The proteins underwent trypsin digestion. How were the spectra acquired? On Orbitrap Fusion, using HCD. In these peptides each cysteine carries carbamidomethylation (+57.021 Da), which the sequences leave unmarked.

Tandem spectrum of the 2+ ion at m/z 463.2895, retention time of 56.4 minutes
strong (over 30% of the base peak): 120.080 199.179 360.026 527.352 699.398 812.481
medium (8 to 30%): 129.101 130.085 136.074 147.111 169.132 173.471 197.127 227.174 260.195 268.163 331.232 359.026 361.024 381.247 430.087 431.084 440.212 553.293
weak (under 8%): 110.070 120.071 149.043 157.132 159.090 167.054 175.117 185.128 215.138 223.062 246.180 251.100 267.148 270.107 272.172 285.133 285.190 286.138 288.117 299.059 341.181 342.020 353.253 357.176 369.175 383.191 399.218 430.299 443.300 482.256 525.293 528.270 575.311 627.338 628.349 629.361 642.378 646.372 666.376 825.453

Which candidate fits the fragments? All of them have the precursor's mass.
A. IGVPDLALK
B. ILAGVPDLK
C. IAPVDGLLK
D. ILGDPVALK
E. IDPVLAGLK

Option D. b and y ions matched in the spectrum: 6 for A, 6 for B, 8 for C, 11 for D and 4 for E.

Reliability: 0.99
Labelled peaks:
mz,ion
147.11,y1 +K
260.20,y2 +L
331.23,y3 +A
430.30,y4 +V
527.35,y5 +P
642.38,y6 +D
699.40,y7 +G
812.48,y8 +L
227.17,b2 +IL
399.22,b4 +GD
666.38,b7 +PVA
129.10,y1-H2O
130.09,y1-NH3
199.18,a2
157.13,int(AL-CO)
169.13,int(PV-CO)
185.13,int(AL)
197.13,int(PV)
268.16,int(PVA)
270.11,int(GDP)
286.14,int(LGD)
369.18,int(GDPV)
381.25,int(PVAL)
383.19,int(LGDP)